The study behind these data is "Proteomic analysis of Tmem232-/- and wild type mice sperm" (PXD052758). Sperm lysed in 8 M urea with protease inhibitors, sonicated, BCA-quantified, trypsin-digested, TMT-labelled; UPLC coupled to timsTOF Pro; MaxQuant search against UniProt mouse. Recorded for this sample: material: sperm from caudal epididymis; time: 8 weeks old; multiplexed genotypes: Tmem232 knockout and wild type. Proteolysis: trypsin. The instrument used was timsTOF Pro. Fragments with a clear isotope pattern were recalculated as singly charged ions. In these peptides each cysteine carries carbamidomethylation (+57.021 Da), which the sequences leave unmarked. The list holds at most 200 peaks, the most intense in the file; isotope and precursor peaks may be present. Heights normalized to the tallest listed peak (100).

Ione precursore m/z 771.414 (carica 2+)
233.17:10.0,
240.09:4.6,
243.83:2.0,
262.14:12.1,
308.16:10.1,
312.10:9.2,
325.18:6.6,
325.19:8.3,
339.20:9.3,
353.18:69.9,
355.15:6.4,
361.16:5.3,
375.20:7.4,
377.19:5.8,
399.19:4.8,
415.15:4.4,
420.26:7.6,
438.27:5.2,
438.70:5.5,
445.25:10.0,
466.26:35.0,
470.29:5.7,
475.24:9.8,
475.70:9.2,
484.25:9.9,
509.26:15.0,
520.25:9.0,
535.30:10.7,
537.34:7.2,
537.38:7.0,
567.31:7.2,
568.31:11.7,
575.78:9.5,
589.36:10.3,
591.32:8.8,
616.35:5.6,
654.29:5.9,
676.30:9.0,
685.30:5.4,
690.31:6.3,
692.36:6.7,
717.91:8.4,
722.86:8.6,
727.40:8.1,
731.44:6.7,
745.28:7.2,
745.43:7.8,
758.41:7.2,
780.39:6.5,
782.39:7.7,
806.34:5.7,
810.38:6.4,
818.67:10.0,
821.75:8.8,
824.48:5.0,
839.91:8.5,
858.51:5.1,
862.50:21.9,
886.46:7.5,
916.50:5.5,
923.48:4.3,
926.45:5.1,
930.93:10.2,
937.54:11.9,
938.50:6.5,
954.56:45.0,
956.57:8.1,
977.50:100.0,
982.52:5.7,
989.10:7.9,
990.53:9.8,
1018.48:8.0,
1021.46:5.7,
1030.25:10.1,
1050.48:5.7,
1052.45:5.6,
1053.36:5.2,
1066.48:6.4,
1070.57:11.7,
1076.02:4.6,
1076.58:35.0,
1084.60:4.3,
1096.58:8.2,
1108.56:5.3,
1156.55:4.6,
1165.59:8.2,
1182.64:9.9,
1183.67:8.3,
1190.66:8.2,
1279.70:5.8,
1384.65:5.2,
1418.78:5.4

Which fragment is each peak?
589.36 y5 | 977.50 y8 +DCL | 1076.58 y9 +V | 240.09 b2 +[Gln->pyro-Glu]-QQ | 353.18 b3 +L | 466.26 b4 +L | 325.19 a3 | 438.27 a4

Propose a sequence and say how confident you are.
[Gln->pyro-Glu]-QQLLVDCLTSIIR (fairly high, 90%)

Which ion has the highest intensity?
The peak at m/z 977.50 comes from y8, that is, the last 8 residues (DCLTSIIR), charge 1+.

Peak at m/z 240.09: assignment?
m/z 240.09 is identified as b2, representing the first 2 residues (QQ), charge 1+.

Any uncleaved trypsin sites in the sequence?
Zero.

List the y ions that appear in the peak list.
y5, y8 and y9.